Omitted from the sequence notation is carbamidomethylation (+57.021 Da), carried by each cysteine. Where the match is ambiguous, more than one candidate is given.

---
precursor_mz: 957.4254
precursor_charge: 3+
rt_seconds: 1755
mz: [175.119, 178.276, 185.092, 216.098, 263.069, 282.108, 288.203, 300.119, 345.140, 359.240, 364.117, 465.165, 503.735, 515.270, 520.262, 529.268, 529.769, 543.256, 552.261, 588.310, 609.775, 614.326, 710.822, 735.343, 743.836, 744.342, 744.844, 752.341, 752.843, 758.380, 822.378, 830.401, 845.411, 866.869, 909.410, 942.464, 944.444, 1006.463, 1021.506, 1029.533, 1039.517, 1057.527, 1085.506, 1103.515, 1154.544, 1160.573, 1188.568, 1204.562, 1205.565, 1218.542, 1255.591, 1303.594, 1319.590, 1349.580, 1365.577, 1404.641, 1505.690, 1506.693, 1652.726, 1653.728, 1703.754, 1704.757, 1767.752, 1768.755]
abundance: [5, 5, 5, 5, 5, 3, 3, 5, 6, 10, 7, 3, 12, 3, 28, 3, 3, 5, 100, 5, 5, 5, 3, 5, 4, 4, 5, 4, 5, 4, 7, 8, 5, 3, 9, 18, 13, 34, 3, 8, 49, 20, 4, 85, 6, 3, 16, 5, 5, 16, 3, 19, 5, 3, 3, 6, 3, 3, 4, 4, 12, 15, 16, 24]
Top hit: TNEIRSENLMDTTM[Oxidation]DPPSSM[Oxidation]NDALR [probable, 95%]; else TNEIRSENLM[Oxidation]DTTMDPPSSM[Oxidation]NDALR [unlikely, 5%]
Calculated monoisotopic mass: 2869.2528 Da; Precursor mass error: +0.5 ppm; Intensity explained: 92%; From protein: DNA replication licensing factor MCM7 (MCM7, P38132); Residues: 158-182; Precursor neutral mass: 2869.254 Da; Stretches of unproven order: T1-N2, I4-R5, S6-E7, N21-D22
Peak identities (best match):
175.119	y1
185.092	PS internal
216.098	b2
263.069	M[Oxidation]D internal
288.203	y2
345.140	b3
359.240	y3
364.117	TM[Oxidation]D internal
465.165	DTTM[Oxidation] internal
503.735	y9++
520.262	b9-H2O++
529.268	b9++
529.769	b9++ iso1
543.256	y10-H2O++
552.261	y10++
588.310	y5
609.775	y11++
614.326	b5
735.343	y6
744.342	b13-H2O++
744.844	b13-H2O++ iso1
758.380	y7-CH4SO
822.378	y7
830.401	b7
845.411	y8-CH4SO
909.410	y8
942.464	y9-CH4SO
944.444	b8
1006.463	y9
1029.533	a9
1039.517	b9-H2O
1057.527	b9
1085.506	y10-H2O
1103.515	y10
1154.544	y11-CH4SO
1160.573	a10
1188.568	b10
1218.542	y11
1303.594	b11
1365.577	y12
1404.641	b12
1505.690	b13
1506.693	b13 iso1
1652.726	b14
1653.728	b14 iso1
1703.754	b15-CH4SO
1704.757	b15-CH4SO iso1
1767.752	b15
1768.755	b15 iso1

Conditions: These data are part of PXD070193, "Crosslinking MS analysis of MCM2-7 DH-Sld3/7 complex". The sample material stems from Saccharomyces cerevisiae. Sample conditions: run type: fraction series; material: purified MCM2-7 double hexamer-Sld3/Sld7 protein complex; treatment: BS3 crosslinking; dose: 5 mM BS3; extract: tryptic peptides, size exclusion enriched crosslinked peptides; fraction: SEC fraction 7. Proteolytic enzyme: trypsin. Instrument of acquisition: Orbitrap Fusion Lumos.